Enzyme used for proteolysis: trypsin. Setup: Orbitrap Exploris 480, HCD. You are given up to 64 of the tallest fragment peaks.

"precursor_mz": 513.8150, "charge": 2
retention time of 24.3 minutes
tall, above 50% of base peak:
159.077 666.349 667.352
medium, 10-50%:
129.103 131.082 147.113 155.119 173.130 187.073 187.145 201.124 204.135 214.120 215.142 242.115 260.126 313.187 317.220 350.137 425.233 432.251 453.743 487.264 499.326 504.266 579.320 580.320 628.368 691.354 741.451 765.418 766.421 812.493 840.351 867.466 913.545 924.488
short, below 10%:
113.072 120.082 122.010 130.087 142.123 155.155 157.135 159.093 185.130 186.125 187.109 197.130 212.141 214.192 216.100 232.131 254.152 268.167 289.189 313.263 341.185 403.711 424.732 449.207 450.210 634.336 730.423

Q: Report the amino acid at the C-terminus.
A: K, that is, lysine.

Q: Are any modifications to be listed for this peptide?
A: No, there is none to report.

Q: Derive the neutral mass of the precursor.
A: In daltons, 1025.615, from (m/z − 1.00728) × 2.

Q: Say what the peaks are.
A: 147.11 y1, 289.19 y3, 499.33 y5, 628.37 y6, 741.45 y7, 812.49 y8, 913.55 y9, 215.14 b2, 129.10 y1-H2O, 130.09 y1-NH3, 201.12 y2-NH3, 197.13 b2-H2O, 268.17 b3-H2O, 187.15 a2

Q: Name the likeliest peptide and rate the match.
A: ITALEPLAAK 0.99

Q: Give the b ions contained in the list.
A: b2.

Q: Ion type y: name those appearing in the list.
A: y1, y3, y5, y6, y7, y8 and y9.

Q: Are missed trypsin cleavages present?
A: Zero missed sites.

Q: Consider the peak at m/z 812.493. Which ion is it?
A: m/z 812.493 represents y8, namely the last 8 residues (ALEPLAAK), charge 1+.